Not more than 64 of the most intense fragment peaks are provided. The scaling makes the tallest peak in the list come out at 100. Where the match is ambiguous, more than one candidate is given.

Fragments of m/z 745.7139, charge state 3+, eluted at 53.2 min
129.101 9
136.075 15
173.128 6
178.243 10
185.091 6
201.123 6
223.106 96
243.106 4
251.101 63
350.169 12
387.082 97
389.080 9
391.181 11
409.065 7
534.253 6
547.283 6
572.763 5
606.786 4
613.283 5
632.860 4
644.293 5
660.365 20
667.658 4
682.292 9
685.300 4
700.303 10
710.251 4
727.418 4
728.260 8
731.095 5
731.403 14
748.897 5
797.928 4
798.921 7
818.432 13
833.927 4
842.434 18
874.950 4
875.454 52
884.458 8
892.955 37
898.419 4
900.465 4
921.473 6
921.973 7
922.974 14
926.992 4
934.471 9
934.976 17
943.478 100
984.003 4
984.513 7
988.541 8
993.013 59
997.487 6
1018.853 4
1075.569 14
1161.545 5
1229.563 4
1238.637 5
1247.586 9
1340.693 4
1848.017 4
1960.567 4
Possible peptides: {"SYVTTSTRTYSLGSALRPSTS": "very strong"}
Elemental formula: C95H155N27O35
Calculated monoisotopic mass: 2234.1179 Da
Mass error: +0.9 ppm
Backbone bonds with an ion: 14 of 20
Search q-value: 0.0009
Labelled peaks:
mz,ion
391.181,y4
547.283,y5
660.365,y6
731.403,y7
818.432,y8
875.454,y9
988.541,y10
1075.569,y11
1238.637,y12
798.921,y15^2
842.434,y16^2
892.955,y17^2
943.478,y18^2
993.013,y19^2
251.101,b2
350.169,b3
997.487,b9
1247.586,b11
922.974,b17^2
833.927,y16-17^2
934.471,y18-18^2
934.976,y18-17^2
984.003,y19-18^2
534.253,b5-18
1229.563,b11-18
223.106,a2
173.128,int VT-28
185.091,int PS
201.123,int VT
136.075,Imm-Y
984.513,y19-18^2 isotope

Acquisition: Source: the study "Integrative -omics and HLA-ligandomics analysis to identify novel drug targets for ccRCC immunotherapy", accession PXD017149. The biological material was derived from Homo sapiens. Conditions of this sample: material: tumor tissue; clinical group: clear cell renal cell carcinoma; extract: HLA class II peptides (Tü39 and L243 immunoprecipitation). The peptides were measured without protease digestion. Instrument = LTQ Orbitrap; fragmentation = HCD.